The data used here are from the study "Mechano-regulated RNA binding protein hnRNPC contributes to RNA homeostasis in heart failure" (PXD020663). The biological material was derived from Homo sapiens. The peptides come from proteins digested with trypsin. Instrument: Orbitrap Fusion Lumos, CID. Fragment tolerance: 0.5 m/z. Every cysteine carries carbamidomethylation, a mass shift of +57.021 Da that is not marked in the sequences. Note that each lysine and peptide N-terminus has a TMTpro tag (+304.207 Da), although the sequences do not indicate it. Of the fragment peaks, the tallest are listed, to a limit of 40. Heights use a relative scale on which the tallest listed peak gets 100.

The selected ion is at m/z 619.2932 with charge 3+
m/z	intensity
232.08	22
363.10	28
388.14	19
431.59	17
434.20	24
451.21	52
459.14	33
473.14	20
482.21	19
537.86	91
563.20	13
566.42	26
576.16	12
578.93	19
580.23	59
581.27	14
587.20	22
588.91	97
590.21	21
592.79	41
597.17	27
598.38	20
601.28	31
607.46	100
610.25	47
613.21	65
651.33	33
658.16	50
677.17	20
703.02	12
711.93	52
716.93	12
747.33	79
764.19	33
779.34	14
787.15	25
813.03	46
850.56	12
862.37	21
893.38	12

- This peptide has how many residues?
  14 residues long.

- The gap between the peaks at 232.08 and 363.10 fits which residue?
  gap=131.02; residue=methionine (M); residue mass=131.04

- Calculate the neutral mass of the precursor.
  The m/z less the proton mass (1.00728), all multiplied by 3, is 1854.858 Da.

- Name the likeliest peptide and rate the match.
  ELDEATESNEAMGR (confidence 99%)

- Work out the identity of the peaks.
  {"232.08": "y2", "363.10": "y3", "563.20": "y5", "677.17": "y6", "764.19": "y7", "893.38": "y8", "862.37": "b5", "482.21": "b6^2+", "590.21": "b8^2+", "747.33": "b11^2+", "813.03": "b12^2+", "537.86": "b7-H2O^2+", "434.20": "y4 or b1", "711.93": "y13^2+ or b10^2+", "613.21": "parent-H2O^3+"}

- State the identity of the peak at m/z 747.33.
  At m/z 747.33: b11^2+, corresponding to the first 11 residues (ELDEATESNEA), charge 2+.

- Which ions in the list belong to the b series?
  b5, b6, b8, b11 and b12.

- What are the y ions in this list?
  y2, y3, y5, y6, y7 and y8.

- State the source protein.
  Myosin-11 (MYH11, P35749), residues 1906 to 1919.